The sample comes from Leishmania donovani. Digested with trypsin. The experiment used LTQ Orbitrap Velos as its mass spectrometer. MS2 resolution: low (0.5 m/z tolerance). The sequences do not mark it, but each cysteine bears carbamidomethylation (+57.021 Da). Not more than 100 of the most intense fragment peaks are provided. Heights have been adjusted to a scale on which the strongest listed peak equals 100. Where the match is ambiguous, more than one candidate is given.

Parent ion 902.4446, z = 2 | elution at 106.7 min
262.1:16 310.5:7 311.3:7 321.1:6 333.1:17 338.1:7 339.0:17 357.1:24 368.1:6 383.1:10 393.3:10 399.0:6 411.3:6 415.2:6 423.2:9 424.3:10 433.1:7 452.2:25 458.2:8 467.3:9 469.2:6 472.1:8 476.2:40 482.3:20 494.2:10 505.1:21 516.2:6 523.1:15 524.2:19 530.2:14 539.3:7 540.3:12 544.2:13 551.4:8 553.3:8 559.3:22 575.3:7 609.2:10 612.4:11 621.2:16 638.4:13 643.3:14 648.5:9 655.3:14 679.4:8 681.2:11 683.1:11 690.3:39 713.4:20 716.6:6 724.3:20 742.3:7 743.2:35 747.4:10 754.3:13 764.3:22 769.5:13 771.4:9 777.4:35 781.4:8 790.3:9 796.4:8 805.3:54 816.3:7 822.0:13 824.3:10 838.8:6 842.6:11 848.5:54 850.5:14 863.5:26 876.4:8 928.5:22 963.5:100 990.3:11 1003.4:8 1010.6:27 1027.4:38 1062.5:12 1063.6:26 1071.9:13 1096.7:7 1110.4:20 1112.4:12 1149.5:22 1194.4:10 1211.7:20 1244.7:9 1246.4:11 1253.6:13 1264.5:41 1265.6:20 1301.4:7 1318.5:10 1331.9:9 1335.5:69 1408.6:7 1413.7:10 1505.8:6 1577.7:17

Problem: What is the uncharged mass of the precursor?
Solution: Using (m/z − 1.00728) × 2, the mass is 1802.875 Da.

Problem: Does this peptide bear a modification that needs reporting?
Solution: No, nothing to report.

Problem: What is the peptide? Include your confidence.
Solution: QVAGIADSVDASDVDVSR (confidence 0.99)

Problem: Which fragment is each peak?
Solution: 262.1 y2, 338.1 b4-H2O, 452.2 b5-NH3, 458.2 y4-H2O, 469.2 b5, 476.2 y4, 482.3 y9++, 540.3 b6, 575.3 y5, 655.3 b7, 690.3 y6, 724.3 b8-H2O, 742.3 b8, 777.4 y7, 824.3 b9-NH3, 838.8 y17++, 848.5 y8, 963.5 y9, 1027.4 b11, 1062.5 y10, 1149.5 y11, 1264.5 y12, 1265.6 y12 isotope, 1318.5 y13-NH3, 1335.5 y13, 1505.8 y15

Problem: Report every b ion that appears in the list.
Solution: b5, b6, b7, b8 and b11.

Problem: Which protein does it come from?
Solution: Hypothetical_protein_conserved (CGC20_15030, A0A3S7X9K2), residues 989 to 1006.

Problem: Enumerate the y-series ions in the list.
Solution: y2, y4, y5, y6, y7, y8, y9, y10, y11, y12, y13, y15 and y17.

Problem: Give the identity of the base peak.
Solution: That's y9 at m/z 963.5, in other words the last 9 residues (DASDVDVSR), charge 1+.